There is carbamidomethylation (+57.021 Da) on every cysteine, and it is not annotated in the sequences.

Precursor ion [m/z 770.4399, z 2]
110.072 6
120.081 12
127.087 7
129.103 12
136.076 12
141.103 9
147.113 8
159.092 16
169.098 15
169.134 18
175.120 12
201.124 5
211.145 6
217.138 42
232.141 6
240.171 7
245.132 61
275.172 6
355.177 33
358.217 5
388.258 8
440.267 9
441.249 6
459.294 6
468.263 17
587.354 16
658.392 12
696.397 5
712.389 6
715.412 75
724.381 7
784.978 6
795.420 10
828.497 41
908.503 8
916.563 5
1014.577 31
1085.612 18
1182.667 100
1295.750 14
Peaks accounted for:
y12 1182.667
y8 715.412
b2 245.132
a2 217.138
y9 828.497
int. PAW 355.177
y10 1014.577
y11 1085.612
int. LPAW 468.263
y6 587.354
imm(W) 159.092
int. PA 169.098
y13 1295.750
y1-H2O 129.103
y7 658.392
int. PA-CO 141.103
y1 147.113
y3 388.258
b6 712.389
y4 459.294
y2 275.172
int. LP 211.145
b3 358.217
Candidate peptides:
1. LMLPAWLGAGAALQK (almost certain)
Theoretical neutral mass: 1538.8643 Da
Mass error: +0.6 ppm
Explained intensity: 80%
Bond coverage: 12 of 14
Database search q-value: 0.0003
Observed mass: 1538.865 Da

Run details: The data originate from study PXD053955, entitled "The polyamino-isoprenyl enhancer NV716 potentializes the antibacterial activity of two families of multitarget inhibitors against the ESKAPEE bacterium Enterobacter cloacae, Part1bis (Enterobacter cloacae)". The sample was prepared from Enterobacter cloacae. Recorded for this sample: strain: ATCC 23355; material: cell lysate; extract: streptavidin enrichment of click-labelled proteins. Proteolytic enzyme: trypsin. MS used: Q Exactive Plus. Peaks come from MaxQuant's processed lists, in which most multiply charged fragments are given as 1+.